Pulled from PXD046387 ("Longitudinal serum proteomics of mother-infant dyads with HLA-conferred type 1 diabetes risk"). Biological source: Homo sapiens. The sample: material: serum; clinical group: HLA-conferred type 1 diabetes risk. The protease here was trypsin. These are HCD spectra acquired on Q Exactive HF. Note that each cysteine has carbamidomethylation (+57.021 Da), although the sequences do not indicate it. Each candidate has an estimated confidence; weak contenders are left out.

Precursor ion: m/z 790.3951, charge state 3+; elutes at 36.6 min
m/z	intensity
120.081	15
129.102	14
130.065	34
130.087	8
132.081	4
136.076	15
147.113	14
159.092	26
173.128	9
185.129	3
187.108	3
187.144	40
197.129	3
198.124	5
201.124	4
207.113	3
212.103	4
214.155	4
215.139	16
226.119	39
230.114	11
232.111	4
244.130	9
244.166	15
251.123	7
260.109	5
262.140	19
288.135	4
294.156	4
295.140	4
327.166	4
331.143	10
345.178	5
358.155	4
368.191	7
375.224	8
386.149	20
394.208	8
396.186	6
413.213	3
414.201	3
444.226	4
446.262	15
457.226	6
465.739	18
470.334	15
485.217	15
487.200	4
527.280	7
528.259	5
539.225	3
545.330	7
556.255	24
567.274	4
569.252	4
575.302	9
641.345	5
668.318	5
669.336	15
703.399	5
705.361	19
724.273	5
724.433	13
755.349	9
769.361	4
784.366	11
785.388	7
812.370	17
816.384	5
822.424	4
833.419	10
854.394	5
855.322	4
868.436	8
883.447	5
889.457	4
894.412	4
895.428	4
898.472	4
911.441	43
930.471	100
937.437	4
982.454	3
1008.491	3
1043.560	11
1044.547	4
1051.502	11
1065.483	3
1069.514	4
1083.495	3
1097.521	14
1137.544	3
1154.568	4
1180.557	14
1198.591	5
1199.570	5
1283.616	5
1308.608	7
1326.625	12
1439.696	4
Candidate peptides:
* [Carbamyl]-SITCIHGVWTQLPQCVAIDK (prob. 90%)
PTMs: carbamylation on the N-terminus | Elemental formula: C103H165N29O31S2 | Theoretical neutral mass: 2368.1668 Da | Backbone bonds with an ion: 15 of 19 | Source protein: Complement factor H (CFH, P08603) | Protein positions: 730-749 | Observed mass: 2368.163 Da | Stretches of unproven order: S1-I2, C4-H6, T10-Q11
Identified fragments:
mz,ion
147.113,y1 +K
262.140,y2 +D
375.224,y3 +I
446.262,y4 +A
545.330,y5 +V
705.361,y6 +C
833.419,y7 +Q
930.471,y8 +P
465.739,y8(2+)
1043.560,y9 +L
244.130,b2 +[Carbamyl]-SI
345.178,b3 +T
755.349,b6 +CIH
812.370,b7 +G
911.441,b8 +V
1097.521,b9 +W
1326.625,b11 +TQ
129.102,y1-18
130.087,y1-17
457.226,y8-17(2+)
226.119,b2-18
327.166,b3-18
487.200,b4-18
1180.557,b10-18
1308.608,b11-18
883.447,a8
185.129,internal AI
187.144,internal IT-28
197.129,internal IT-18
212.103,internal TQ-18
215.139,internal IT
230.114,internal TQ
232.111,internal CV-28
260.109,internal CV
288.135,internal WT
294.156,internal HGV
331.143,internal CVA
386.149,internal PQC
444.226,internal GVWT
485.217,internal PQCV
556.255,internal PQCVA
669.336,internal PQCVAI
159.092,Imm-W